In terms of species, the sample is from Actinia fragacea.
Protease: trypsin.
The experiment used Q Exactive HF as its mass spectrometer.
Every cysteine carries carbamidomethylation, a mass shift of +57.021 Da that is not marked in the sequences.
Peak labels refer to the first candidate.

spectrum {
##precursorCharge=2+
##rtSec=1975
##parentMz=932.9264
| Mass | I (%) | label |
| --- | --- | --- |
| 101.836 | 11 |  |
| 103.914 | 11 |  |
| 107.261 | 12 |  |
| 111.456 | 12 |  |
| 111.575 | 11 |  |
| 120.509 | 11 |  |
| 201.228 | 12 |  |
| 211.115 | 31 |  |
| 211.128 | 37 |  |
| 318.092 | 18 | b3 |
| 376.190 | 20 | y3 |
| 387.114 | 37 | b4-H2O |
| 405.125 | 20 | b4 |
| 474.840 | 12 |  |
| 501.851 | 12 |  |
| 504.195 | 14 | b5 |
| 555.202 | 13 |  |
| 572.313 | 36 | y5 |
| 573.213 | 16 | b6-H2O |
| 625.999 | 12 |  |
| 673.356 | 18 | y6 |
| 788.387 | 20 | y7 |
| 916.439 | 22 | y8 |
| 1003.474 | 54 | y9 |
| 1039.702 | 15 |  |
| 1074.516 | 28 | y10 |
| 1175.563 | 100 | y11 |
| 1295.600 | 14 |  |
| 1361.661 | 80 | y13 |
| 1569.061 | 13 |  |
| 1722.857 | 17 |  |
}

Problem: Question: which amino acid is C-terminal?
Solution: Arginine (R).

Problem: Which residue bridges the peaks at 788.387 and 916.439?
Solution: Observed difference: 128.052. Matching residue: glutamine (Q). Residue mass: 128.059.

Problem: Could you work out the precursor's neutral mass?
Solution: With 1.00728 as the proton mass, (m/z − 1.00728) × 2 = 1863.838 Da.

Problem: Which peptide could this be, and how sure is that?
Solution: DSDSVSVTASQDTPVSNR - almost certain

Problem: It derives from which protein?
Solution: Axin interactor, dorsalization-associated protein-like (LOC116299646, A0A6P8I6M3, Actinia tenebrosa), residues 179 to 196.